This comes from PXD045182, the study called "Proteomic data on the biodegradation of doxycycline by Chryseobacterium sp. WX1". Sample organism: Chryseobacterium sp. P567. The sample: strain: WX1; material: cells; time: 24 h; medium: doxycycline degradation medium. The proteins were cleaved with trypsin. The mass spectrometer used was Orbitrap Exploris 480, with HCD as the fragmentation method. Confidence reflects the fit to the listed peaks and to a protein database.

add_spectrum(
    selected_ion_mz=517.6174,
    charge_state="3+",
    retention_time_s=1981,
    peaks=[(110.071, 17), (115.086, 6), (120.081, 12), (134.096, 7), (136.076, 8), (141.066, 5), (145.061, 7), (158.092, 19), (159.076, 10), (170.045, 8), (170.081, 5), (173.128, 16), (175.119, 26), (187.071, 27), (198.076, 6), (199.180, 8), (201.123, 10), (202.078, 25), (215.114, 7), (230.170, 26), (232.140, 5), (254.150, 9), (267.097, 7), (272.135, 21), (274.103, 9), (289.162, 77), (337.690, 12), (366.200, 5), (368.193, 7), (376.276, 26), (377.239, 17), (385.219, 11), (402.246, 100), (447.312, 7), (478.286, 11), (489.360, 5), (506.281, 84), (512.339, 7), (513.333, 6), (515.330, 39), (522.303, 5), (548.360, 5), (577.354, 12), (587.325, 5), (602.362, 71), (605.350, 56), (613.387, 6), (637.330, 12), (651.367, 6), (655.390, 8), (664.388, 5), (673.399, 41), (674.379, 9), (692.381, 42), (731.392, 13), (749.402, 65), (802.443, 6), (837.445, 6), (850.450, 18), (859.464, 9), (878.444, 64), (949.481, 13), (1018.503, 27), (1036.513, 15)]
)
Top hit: [TMT6plex]-FEVSGEASLIGGR [almost certain]
Mods: a TMT 6/10/11-plex tag on the N-terminus
Molecular formula: C65[13C]4H112N17[15N]O22
Calculated mass: 1549.8303 Da
Precursor error: +0.0 ppm
Matched intensity: 81%
Residues whose order the peaks leave open: none
Explained peaks: 175.119 y1+, 232.140 y2+, 289.162 y3+, 402.246 y4+, 515.330 y5+, 602.362 y6+, 673.399 y7+, 802.443 y8+, 859.464 y9+, 377.239 b1+, 506.281 b2+, 605.350 b3+, 692.381 b4+, 749.402 b5+, 878.444 b6+, 949.481 b7+, 1036.513 b8+, 158.092 y1-NH3+, 215.114 y2-NH3+, 272.135 y3-NH3+, 385.219 y4-NH3+, 655.390 y7-H2O+, 731.392 b5-H2O+, 1018.503 b8-H2O+, 478.286 a2+, 577.354 a3+, 664.388 a4+, 850.450 a6+, 141.066 internal AS-H2O, 145.061 internal SG, 159.076 internal AS, 173.128 internal SL-CO, 187.071 internal GE, 201.123 internal SL, 274.103 internal SGE, 120.081 immonium F, 230.170 tag ion